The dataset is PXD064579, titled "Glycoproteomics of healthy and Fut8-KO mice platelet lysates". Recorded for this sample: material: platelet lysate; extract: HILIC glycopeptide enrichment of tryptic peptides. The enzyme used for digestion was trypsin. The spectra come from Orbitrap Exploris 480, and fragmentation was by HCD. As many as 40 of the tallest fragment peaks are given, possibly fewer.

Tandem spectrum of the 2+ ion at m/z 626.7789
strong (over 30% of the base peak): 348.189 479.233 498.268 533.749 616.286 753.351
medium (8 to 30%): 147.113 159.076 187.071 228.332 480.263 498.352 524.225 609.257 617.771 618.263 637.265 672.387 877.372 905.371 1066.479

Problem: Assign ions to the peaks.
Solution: 147.11 [y1], 159.08 [a2], 187.07 [b2], 348.19 [y4], 479.23 [y5], 533.75 [y10 2+], 616.29 [y6], 617.77 [precursor-H2O 2+], 618.26 [precursor-NH3 2+], 637.27 [b6], 753.35 [y7], 877.37 [a8], 905.37 [b8], 1066.48 [y10]

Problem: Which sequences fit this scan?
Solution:
* GEGQQHHMGGSK	firm